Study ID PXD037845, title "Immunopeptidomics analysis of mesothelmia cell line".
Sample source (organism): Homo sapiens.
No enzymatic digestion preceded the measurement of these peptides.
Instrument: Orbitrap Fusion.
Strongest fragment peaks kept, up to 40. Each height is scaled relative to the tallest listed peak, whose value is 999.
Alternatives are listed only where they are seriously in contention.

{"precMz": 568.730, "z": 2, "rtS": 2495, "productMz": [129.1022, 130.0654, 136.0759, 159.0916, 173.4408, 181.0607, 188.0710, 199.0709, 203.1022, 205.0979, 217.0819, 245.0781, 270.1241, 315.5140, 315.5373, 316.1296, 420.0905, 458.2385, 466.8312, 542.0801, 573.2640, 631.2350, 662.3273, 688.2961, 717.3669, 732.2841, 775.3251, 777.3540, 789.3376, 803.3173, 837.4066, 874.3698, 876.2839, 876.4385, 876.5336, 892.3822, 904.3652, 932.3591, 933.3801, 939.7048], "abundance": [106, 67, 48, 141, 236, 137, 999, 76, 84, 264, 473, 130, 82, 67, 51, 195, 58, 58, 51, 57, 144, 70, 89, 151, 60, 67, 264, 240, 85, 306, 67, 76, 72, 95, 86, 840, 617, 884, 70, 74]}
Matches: {"DEDDRTAEW": 0.99}
Modified residues: none | Explained intensity: 61% | Cleavages seen: 7 of 8 | From protein: E3 ubiquitin-protein ligase MARCHF5 (MARCHF5, Q9NX47) | Residues: 21-29 | Species: Homo sapiens | Neutral mass: 1135.445 Da | Residues whose order the peaks leave open: D1-E2
Interpreted peaks: immonium W (159.0916), y1 (205.0979), a2 (217.0819), b2 (245.0781), y2-H2O (316.1296), int(RTAE) (458.2385), b5 (631.2350), y5 (662.3273), b6 (732.2841), a7 (775.3251), y6 (777.3540), b7 (803.3173), y7-H2O (874.3698), y7 (892.3822), a8 (904.3652), b8 (932.3591)